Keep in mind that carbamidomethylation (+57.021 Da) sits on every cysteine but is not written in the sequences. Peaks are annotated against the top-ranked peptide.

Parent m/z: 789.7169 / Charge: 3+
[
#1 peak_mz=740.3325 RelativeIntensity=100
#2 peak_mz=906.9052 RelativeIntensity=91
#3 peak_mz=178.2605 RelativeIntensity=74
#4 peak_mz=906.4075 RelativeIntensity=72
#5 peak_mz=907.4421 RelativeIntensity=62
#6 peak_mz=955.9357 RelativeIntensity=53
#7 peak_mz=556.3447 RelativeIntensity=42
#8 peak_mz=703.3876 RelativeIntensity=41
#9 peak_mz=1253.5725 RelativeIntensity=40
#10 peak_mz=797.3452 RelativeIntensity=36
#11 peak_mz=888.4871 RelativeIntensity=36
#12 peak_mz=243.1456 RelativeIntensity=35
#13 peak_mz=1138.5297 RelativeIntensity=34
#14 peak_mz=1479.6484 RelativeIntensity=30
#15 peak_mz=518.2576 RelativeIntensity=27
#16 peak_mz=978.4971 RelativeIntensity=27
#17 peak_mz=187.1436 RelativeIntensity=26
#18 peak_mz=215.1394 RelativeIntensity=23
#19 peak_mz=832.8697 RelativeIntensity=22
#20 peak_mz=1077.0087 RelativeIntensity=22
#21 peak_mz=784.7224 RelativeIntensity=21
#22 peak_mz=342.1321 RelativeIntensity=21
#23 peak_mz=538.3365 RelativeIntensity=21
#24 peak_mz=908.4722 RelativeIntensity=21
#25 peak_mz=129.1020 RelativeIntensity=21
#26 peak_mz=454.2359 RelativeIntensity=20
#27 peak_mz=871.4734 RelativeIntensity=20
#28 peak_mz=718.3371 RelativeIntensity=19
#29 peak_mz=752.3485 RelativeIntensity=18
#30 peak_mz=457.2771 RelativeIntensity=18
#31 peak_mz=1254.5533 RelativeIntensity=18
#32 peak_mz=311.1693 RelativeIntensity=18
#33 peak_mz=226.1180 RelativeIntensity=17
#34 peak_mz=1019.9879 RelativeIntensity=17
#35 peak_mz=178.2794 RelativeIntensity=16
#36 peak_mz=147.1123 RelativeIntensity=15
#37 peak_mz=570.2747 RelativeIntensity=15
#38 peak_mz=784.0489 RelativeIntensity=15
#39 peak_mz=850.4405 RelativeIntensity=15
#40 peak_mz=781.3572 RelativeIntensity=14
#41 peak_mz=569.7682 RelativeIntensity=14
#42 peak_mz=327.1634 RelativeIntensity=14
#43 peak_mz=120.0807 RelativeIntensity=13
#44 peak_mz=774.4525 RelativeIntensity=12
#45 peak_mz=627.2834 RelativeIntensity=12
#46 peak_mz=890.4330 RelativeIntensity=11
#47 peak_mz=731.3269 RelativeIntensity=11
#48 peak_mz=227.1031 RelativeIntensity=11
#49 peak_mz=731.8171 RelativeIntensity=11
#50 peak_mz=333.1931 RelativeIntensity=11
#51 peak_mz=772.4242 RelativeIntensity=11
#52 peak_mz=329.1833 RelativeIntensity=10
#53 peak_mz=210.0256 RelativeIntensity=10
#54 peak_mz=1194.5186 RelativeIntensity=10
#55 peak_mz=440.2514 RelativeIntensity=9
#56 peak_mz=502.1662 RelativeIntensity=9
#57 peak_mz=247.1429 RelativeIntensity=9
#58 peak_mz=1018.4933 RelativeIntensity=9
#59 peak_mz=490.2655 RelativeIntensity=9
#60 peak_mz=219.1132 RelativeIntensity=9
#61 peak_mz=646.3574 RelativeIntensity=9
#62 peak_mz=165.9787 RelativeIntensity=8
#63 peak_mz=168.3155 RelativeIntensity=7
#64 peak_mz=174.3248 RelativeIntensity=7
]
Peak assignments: 120.08: imm F; 129.10: y1-H2O+; 147.11: y1+; 187.14: a2+; 215.14: b2+; 219.11: int FA; 227.10: int PE; 243.15: int NK; 247.14: int VF; 311.17: b3-H2O+; 329.18: b3+; 333.19: int FGK; 342.13: int PED; 440.25: b4-NH3+; 454.24: y9++; 457.28: b4+; 518.26: y5+; 538.34: b5-H2O+; 556.34: b5+; 569.77: y11++; 570.27: y11++ isotope; 627.28: y12++; 646.36: y6+; 718.34: y20+++; 731.33: y14-H2O++; 731.82: y14-NH3++; 740.33: y14++; 774.45: b7+; 784.05: precursor-NH3+++; 797.35: y15++; 832.87: y16++; 850.44: y8+; 871.47: b8-NH3+; 888.49: b8+; 890.43: y9-NH3+; 906.41: y17++; 906.91: y17++ isotope; 955.94: y18++; 978.50: y10+; 1018.49: b19++; 1019.99: y19++; 1077.01: y20++; 1138.53: y11+; 1253.57: y12+; 1479.65: y14+
Assignment: ITNKVFANPEDCAGFGKGENAK (prob. 0.99)
PTMs: only the fixed ones
Chemical formula: C102H159N29O34S
Error: -1.5 ppm
Matched intensity: 74%
Cleavages seen: 16 of 21
Protein's organism: Mus musculus
Observed mass: 2366.129 Da

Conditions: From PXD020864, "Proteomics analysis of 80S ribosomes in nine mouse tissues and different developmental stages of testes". Sample organism: Mus musculus. Sample details: material: liver; time: adult; extract: 80S ribosome (monosome) proteins. The digest was prepared with trypsin. Acquisition: HCD on Orbitrap Fusion Lumos.